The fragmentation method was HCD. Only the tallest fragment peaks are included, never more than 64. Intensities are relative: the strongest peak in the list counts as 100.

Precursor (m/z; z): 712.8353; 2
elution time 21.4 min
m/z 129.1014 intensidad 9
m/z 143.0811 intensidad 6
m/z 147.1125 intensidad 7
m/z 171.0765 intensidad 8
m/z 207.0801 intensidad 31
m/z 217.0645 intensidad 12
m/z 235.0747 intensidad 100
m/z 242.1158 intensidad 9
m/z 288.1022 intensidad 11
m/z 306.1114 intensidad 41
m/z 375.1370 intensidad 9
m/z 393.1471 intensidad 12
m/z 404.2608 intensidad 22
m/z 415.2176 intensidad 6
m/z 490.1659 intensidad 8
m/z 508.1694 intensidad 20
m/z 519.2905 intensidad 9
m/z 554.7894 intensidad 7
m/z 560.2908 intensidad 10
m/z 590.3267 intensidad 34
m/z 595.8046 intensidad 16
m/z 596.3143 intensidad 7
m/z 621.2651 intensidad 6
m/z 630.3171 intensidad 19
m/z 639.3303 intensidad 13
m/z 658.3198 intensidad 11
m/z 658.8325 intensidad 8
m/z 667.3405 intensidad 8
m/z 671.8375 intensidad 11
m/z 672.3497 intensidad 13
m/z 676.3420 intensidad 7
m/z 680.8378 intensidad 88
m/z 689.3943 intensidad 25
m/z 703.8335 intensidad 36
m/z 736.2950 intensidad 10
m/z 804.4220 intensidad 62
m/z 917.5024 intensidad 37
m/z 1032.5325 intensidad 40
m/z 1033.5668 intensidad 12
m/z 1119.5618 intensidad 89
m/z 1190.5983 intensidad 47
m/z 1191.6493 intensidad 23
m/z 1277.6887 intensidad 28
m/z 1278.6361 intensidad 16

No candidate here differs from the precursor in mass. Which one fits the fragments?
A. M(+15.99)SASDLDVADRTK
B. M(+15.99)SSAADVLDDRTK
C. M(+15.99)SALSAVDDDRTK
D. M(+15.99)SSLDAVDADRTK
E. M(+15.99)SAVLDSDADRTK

Candidate A. The b and y ion matches total 18 for A, 9 for B, 11 for C, 10 for D and 11 for E.

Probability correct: 99%
Explained peaks:
mz,ion
147.1125,y1
404.2608,y3
519.2905,y4
590.3267,y5
689.3943,y6
804.4220,y7
917.5024,y8
1032.5325,y9
1119.5618,y10
560.2908,y10 2+
1190.5983,y11
595.8046,y11 2+
639.3303,y12 2+
235.0747,b2
306.1114,b3
393.1471,b4
508.1694,b5
621.2651,b6
129.1014,y1-H2O
630.3171,y12-H2O 2+
171.0765,b2-CH4SO
217.0645,b2-H2O
242.1158,b3-CH4SO
288.1022,b3-H2O
375.1370,b4-H2O
490.1659,b5-H2O
207.0801,a2
680.8378,precursor-CH4SO 2+
703.8335,precursor-H2O 2+